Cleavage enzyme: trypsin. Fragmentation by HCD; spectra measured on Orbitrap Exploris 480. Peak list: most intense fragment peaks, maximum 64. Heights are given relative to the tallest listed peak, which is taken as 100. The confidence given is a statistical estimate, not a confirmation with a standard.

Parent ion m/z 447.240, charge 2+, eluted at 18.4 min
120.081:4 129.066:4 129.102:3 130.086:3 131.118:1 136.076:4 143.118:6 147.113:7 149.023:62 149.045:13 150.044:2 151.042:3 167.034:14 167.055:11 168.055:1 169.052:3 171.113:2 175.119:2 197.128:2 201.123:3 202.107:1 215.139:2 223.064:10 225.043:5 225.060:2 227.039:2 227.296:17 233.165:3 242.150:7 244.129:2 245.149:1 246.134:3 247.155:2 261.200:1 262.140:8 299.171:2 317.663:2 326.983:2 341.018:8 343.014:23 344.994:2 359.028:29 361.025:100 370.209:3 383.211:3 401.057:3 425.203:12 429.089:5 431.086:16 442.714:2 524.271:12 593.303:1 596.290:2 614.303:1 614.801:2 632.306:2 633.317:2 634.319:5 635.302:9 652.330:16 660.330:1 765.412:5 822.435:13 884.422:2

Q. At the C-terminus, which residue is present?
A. Lysine, i.e. K.

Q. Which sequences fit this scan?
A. AGLQVYN[Deamidated]K
Reliability: 0.99

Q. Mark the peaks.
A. 147.113 y1, 262.140 y2, 425.203 y3, 524.271 y4, 652.330 y5, 765.412 y6, 383.211 y6 2+, 822.435 y7, 129.066 b2, 242.150 b3, 370.209 b4, 129.102 y1-H2O, 130.086 y1-NH3, 244.129 y2-H2O, 635.302 y5-NH3, 299.171 int GLQ, 136.076 imm. Y

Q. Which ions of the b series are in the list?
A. b2, b3 and b4.